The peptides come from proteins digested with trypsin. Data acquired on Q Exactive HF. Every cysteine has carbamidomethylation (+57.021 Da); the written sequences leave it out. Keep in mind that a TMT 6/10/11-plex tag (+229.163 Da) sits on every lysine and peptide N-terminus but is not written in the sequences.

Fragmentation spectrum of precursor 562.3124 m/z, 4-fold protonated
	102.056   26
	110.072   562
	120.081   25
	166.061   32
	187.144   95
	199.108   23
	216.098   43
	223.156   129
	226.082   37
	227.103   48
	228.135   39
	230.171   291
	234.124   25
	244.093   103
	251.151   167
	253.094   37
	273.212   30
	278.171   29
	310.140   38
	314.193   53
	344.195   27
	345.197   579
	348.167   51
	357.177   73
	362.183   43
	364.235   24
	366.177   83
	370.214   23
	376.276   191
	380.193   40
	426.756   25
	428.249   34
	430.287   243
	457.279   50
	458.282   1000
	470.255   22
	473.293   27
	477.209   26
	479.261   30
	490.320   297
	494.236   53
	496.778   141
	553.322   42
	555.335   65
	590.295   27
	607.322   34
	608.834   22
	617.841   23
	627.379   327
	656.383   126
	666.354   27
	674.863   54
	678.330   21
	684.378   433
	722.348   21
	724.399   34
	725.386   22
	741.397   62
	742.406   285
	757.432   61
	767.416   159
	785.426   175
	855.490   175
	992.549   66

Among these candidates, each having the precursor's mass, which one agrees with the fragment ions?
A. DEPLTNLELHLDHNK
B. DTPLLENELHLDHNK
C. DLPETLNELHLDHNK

Select C (DLPETLNELHLDHNK).

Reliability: firm, 99%
Fragment matches:
- y(1), 376.276
- y(2), 490.320
- y(3), 627.379
- y(3)++, 314.193
- y(4), 742.406
- y(5), 855.490
- y(5)++, 428.249
- y(6), 992.549
- y(6)++, 496.778
- y(7)++, 553.322
- y(8)++, 617.841
- y(9)++, 674.863
- b(1), 345.197
- b(2), 458.282
- b(3), 555.335
- b(4), 684.378
- b(5), 785.426
- y(2)-NH3, 473.293
- y(4)-H2O, 724.399
- y(4)-NH3, 725.386
- y(8)-H2O++, 608.834
- b(5)-H2O, 767.416
- a(2), 430.287
- a(4), 656.383
- a(5), 757.432
- internal PE-CO, 199.108
- internal NE-CO, 216.098
- internal LH-CO, 223.156
- internal NE-H2O, 226.082
- internal PE, 227.103
- internal LN, 228.135
- internal NE, 244.093
- internal LH, 251.151
- internal DH, 253.094
- internal LNE, 357.177
- internal ELH-H2O, 362.183
- internal LHL, 364.235
- internal HLD, 366.177
- internal ELH, 380.193
- internal LHLD, 479.261
- internal NELH, 494.236
- Imm-E, 102.056
- Imm-H, 110.072
- intact tag, 230.171